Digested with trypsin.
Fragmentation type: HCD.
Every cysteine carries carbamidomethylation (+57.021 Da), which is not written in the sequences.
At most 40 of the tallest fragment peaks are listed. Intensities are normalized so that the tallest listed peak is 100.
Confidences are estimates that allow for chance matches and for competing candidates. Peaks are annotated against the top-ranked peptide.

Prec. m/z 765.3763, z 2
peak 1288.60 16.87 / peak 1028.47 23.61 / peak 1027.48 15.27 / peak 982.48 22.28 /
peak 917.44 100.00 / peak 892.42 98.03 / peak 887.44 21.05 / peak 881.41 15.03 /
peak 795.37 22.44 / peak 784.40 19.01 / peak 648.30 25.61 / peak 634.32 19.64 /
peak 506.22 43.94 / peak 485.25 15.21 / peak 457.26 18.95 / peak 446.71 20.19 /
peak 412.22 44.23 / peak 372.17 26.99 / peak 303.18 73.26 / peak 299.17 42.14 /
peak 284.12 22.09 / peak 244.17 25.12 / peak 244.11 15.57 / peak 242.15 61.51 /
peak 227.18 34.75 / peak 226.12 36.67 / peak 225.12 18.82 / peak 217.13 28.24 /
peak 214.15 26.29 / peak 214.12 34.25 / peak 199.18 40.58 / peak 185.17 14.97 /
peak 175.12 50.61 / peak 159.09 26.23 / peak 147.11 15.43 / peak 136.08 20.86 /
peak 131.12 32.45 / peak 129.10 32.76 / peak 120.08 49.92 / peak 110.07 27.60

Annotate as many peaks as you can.
y4 506.22
y5 +K 634.32
y8 +PGE 917.44
y11 +GWQ 1288.60
b2 +IQ 242.15
b3 +G 299.17
b4 +W 485.25
y9-H2O 1027.48
y9-NH3 1028.47
b2-NH3 225.12
a2 214.15
a4 457.26
int(PGE) 284.12
int(QGW) 372.17
int(PGEK) 412.22
F immonium 120.08
W immonium 159.09

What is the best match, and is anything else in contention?
IQGWQPGEKPQFD, probability 0.99

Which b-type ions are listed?
b2, b3 and b4.